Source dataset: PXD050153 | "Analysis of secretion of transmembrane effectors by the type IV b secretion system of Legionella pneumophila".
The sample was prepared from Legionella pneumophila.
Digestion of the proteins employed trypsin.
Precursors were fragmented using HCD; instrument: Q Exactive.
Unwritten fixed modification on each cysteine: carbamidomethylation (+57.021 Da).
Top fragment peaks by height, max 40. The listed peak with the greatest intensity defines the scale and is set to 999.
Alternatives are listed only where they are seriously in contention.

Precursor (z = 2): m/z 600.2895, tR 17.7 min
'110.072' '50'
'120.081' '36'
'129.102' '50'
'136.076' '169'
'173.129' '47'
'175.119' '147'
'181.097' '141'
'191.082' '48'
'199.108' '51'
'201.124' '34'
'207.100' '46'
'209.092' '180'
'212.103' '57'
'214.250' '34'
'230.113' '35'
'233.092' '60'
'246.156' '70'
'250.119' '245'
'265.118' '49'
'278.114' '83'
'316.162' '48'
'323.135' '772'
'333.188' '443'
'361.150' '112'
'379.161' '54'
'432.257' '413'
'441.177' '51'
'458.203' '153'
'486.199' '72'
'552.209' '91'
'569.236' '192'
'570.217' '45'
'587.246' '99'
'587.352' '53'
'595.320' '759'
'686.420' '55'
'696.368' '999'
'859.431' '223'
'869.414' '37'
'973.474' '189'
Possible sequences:
  EPNYTYVSAR - 99%
PTMs: none
Calculated monoisotopic mass: 1198.5619 Da
Precursor error: +2.2 ppm
Explained intensity: 81%
Bond coverage: 8 of 9
Fragment ions:
- y1, 175.119
- y2, 246.156
- y3, 333.188
- y4, 432.257
- y5, 595.320
- y6, 696.368
- y7, 859.431
- y8, 973.474
- y3-NH3, 316.162
- b2-H2O, 209.092
- b3-H2O, 323.135
- b4-H2O, 486.199
- b5-H2O, 587.246
- a2, 199.108
- int(PN), 212.103
- int(NY-CO), 250.119
- int(YT), 265.118
- int(NY), 278.114
- int(NYT-H2O), 361.150
- int(NYT), 379.161
- imm. Y, 136.076